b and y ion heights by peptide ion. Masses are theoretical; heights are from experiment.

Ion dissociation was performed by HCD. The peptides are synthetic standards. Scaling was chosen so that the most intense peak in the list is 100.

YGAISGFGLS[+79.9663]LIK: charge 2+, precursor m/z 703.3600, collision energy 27
1001.507  100 y9
292.129  91 b3
221.092  40 b2
914.475  37 y8
1114.591  23 y10
405.213  19 b4
710.385  17 y6
857.453  11 y7
147.113  10 y1
1242.649  10 y12
492.245  7 b5
540.279  6 y4
1185.628  6 y11
260.197  3 y2
373.281  3 y3
549.267  3 b6
557.799  3 y10^2+
696.335  3 b7
866.441  3 b9
653.363  2 y5
621.828  1 y12^2+

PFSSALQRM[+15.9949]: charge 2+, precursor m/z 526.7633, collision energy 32
808.398  100 y7
955.467  43 y8
245.128  36 b2
166.053  28 y1
721.366  24 y6
634.334  18 y5
332.160  12 b3
563.297  12 y4
450.213  11 y3
322.154  5 y2
887.473  5 b8
419.193  3 b4
444.240  3 b8^2+
490.230  3 b5
361.187  2 y6^2+
478.237  2 y8^2+

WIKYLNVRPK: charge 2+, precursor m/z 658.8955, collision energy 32
889.525  100 y7
1017.620  77 y8
509.314  70 y8^2+
726.462  52 y6
613.378  27 y5
300.171  22 b2
591.329  12 b4
565.856  11 y9^2+
244.166  10 y2
400.267  9 y3
445.266  8 y7^2+
499.335  7 y4
1130.704  6 y9
428.266  4 b3
1073.625  4 b8
147.113  3 y1
537.316  3 b8^2+
585.843  2 b9^2+
704.413  1 b5

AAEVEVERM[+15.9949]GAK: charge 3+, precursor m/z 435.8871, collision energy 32
582.290  100 y10^2+
517.769  99 y9^2+
143.081  91 b2
468.234  69 y8^2+
935.461  66 y8
617.808  60 y11^2+
806.419  47 y7
147.113  46 y1
707.350  38 y6
403.713  28 y7^2+
272.124  20 b3
578.308  17 y5
1034.530  15 y9
354.179  13 y6^2+
275.171  11 y3
218.150  7 y2
289.658  4 y5^2+
422.207  4 y4

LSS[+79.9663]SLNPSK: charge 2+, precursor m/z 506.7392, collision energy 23
331.198  100 y3
812.355  96 y7
899.387  93 y8
201.123  71 b2
445.241  40 y4
645.357  34 y6
682.281  33 b6
450.197  27 y8^2+
558.325  17 y5
147.113  15 y1
368.122  12 b3
234.145  6 y2
568.238  6 b5
779.333  3 b7
866.366  3 b8

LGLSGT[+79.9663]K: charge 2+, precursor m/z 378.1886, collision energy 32
171.113  100 b2
642.286  92 y6
472.180  56 y4
147.113  51 y1
385.148  5 y3
284.197  4 b3
328.127  4 y2

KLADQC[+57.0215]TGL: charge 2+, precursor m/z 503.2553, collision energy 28
189.123  100 y2
874.409  94 b8
817.387  73 b7
132.102  66 y1
716.340  40 b6
290.171  30 y3
556.309  26 b5
428.250  20 b4
313.223  19 b3
450.202  19 y4
242.186  8 b2
278.658  8 b5^2+
358.673  8 b6^2+
437.708  5 b8^2+
578.260  5 y5
693.287  3 y6

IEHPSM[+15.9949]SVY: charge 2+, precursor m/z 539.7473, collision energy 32
182.081  100 y1
798.345  80 b7
380.193  60 b3
711.313  39 b6
356.160  22 b6^2+
897.413  20 b8
399.676  16 b7^2+
564.278  15 b5
281.150  10 y2
243.134  5 b2
282.642  3 b5^2+
449.210  2 b8^2+

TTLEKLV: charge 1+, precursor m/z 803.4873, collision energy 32
686.408  100 b6
445.229  58 b4
359.265  40 y3
573.324  24 b5
203.103  21 b2
316.187  18 b3
488.308  16 y4
601.392  8 y5
231.170  4 y2